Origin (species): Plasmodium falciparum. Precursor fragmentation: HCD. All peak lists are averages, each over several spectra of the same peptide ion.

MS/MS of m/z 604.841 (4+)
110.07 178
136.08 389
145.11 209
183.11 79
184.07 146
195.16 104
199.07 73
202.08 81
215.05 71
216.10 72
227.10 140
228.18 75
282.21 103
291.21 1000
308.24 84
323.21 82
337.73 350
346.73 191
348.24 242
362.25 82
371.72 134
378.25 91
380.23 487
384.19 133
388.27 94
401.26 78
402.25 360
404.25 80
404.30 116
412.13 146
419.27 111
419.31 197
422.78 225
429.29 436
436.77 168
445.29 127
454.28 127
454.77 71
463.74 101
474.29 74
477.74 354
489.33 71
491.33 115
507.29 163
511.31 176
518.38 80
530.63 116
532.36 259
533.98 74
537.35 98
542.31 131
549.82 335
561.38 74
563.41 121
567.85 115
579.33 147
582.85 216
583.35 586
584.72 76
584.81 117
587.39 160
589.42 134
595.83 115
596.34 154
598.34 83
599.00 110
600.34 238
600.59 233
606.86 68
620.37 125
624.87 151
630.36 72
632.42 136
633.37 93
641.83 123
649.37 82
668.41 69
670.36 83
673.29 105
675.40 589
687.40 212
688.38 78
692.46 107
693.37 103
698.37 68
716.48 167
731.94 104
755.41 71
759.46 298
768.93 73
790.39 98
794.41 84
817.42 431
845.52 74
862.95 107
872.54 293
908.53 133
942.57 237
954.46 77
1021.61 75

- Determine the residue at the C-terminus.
  K = lysine.

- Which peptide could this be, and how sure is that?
  (itraq4)-TNISQEHITNILTDEK(itraq4)K(itraq4)
Confidence in the match: near certain

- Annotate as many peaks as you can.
  imm H: 110.07
intact tag: 145.11
y2^2: 282.21
y1: 291.21
y3-H2O^2: 337.73
y3^2: 346.73
y4^2: 404.25
a3: 445.29
y5^2: 454.77
b7^2: 477.74
y6^2: 511.31
y11^3: 533.98
b4-H2O: 542.31
y2: 563.41
y7^2: 567.85
b9^2: 584.81
precursor-H2O^4: 600.34
precursor-NH3^4: 600.59
y8^2: 624.87
b10^2: 641.83
b5-H2O: 670.36
y9^2: 675.40
b5: 688.38
y3: 692.46
b11^2: 698.37
y10^2: 731.94
b6: 817.42
b14^2: 862.95
y5: 908.53
y6: 1021.61

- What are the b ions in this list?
  b5, b6, b7, b9, b10, b11 and b14.

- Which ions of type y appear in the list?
  y1, y2, y3, y4, y5, y6, y7, y8, y9, y10 and y11.